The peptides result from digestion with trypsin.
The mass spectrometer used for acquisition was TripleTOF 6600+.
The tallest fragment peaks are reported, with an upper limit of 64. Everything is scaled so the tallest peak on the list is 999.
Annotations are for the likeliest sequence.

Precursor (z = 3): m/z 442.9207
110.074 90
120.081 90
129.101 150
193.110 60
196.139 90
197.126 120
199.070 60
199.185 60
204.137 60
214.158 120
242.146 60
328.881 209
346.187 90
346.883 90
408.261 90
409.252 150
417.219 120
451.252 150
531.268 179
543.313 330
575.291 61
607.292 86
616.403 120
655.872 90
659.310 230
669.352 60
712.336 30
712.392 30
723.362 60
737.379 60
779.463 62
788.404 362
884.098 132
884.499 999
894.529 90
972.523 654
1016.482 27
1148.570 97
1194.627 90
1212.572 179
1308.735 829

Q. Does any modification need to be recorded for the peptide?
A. No, nothing to report.

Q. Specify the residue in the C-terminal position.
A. R = arginine.

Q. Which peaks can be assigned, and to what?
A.
- 346.187: y(3)+ +GNR
- 417.219: y(4)+ +A
- 531.268: y(5)+ +N
- 788.404: y(7)+ +KE
- 451.252: y(8)++ +L
- 972.523: y(9)+ +A
- 543.313: y(10)++ +I
- 242.146: b(2)+ +QL
- 408.261: b(4)-H2O+
- 409.252: b(4)-NH3+
- 779.463: b(7)-NH3+
- 214.158: a(2)+

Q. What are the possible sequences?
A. QLIALKENAGNR (0.99)

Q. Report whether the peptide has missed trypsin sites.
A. 1, located after K6.

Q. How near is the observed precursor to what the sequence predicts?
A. That is an error of -1.0 ppm, since the calculated m/z is 442.9211.

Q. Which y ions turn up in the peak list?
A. y3, y4, y5, y7, y8, y9 and y10.